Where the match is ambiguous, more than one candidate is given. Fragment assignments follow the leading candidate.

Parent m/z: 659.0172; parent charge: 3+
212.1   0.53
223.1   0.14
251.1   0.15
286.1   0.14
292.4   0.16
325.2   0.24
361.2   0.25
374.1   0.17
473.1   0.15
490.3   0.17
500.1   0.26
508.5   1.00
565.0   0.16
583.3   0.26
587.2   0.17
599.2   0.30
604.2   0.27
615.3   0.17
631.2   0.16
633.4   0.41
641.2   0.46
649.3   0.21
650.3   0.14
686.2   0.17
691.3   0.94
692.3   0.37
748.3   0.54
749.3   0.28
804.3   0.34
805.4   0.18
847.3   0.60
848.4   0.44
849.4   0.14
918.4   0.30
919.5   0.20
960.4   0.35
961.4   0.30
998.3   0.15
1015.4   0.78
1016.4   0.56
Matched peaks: 361.2 = y3 | 490.3 = y4 | 604.2 = y5 | 691.3 = y6 | 804.3 = y7 | 918.4 = y8 | 1015.4 = y9 | 508.5 = y9(2+) | 565.0 = y10(2+) | 649.3 = b5 | 325.2 = b5(2+) | 748.3 = b6 | 847.3 = b7 | 960.4 = b8 | 686.2 = b12(2+) | 473.1 = y4-NH3 | 587.2 = y5-NH3 | 631.2 = b5-H2O | 692.3 = y6+i | 749.3 = b6+i | 805.4 = y7+i | 919.5 = y8+i | 1016.4 = y9+i
Sequence: KFMELVVLPNISNEADR [near certain]
Bond coverage: 10 of 16 | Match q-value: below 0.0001 | From protein: Stage IV sporulation protein A (spoIVA, P35149) | Residues: 36-52 | Organism: Bacillus subtilis

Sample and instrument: Material from Bacillus subtilis subsp. subtilis NCIB 3610 = ATCC 6051 = DSM 10 was analysed. Experimental condition: strain: NCIB 3610; material: pellicle biofilm cells; time: 28 h. The protein sample was treated with trypsin for digestion. Fragment ions were generated by HCD. Low-resolution MS/MS; allow 0.5 m/z on fragment masses.